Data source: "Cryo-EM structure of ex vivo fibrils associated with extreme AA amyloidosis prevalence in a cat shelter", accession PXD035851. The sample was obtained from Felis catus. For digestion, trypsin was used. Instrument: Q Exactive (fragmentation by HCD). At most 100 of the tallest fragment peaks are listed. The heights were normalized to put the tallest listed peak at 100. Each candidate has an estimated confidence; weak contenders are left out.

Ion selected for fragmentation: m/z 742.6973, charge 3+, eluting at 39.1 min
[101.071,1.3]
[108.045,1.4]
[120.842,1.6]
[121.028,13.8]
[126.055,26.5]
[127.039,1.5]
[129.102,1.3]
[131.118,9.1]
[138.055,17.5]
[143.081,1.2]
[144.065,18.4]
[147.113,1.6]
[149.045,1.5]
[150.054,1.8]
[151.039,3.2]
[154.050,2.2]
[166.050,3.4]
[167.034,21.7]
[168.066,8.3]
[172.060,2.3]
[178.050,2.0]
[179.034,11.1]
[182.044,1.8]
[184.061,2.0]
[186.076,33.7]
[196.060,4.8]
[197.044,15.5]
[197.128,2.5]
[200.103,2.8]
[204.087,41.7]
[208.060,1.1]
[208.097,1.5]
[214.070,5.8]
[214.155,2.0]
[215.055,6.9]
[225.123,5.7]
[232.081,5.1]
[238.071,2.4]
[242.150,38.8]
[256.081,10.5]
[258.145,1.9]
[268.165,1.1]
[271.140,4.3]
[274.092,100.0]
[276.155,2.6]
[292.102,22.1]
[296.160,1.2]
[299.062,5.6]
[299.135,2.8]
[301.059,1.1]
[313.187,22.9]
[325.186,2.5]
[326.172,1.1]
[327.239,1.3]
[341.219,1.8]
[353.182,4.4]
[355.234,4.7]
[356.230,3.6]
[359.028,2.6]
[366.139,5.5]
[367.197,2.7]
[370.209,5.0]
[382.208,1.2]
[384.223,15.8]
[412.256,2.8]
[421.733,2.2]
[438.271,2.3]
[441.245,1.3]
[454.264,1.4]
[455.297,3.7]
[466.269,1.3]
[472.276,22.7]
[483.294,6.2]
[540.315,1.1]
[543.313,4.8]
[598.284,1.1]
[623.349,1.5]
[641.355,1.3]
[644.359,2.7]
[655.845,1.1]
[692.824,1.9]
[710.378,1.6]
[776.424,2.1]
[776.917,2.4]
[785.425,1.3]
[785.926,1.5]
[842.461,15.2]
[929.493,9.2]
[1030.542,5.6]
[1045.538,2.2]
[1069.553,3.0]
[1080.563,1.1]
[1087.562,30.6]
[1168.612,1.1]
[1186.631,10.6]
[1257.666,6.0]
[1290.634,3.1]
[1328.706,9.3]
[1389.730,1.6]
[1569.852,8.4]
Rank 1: LQAAVGTSPTTAPVEK plus O-linked sugar of composition HexNAc1Hex1NeuAc1 (+656.228 Da), site not determined (prob. 90%)
Observed mass: 2225.070 Da
What each peak is: 147.113 is y1, 276.155 is y2, 472.276 is y4, 543.313 is y5, 644.359 is y6, 842.461 is y8, 421.733 is y8++, 929.493 is y9, 1030.542 is y10, 1087.562 is y11, 1186.631 is y12, 1257.666 is y13, 1328.706 is y14, 242.150 is b2, 313.187 is b3, 384.223 is b4, 483.294 is b5, 540.315 is b6, 641.355 is b7, 129.102 is y1-H2O, 258.145 is y2-H2O, 454.264 is y4-H2O, 1069.553 is y11-H2O, 1168.612 is y12-H2O, 655.845 is y14-H2O++, 225.123 is b2-NH3, 296.160 is b3-NH3, 367.197 is b4-NH3, 466.269 is b5-NH3, 623.349 is b7-H2O, 710.378 is b8-H2O, 1080.563 is b12-H2O, 214.155 is a2, 356.230 is a4, 455.297 is a5, 138.055 is ox HexNAc fragment, 144.065 is ox HexNAc fragment, 168.066 is ox HexNAc-2H2O, 186.076 is ox HexNAc-H2O, 204.087 is ox HexNAc, 274.092 is ox NeuAc-H2O, 292.102 is ox NeuAc, 366.139 is ox HexHexNAc, 785.425 is Y0++, 1569.852 is Y0, 143.081 is AA internal, 197.128 is PV internal, 200.103 is QA internal, 268.165 is APV internal, 271.140 is QAA internal, 326.172 is PVE internal, 370.209 is QAAV internal, 101.071 is imm Q, 785.926 is Y0++ isotope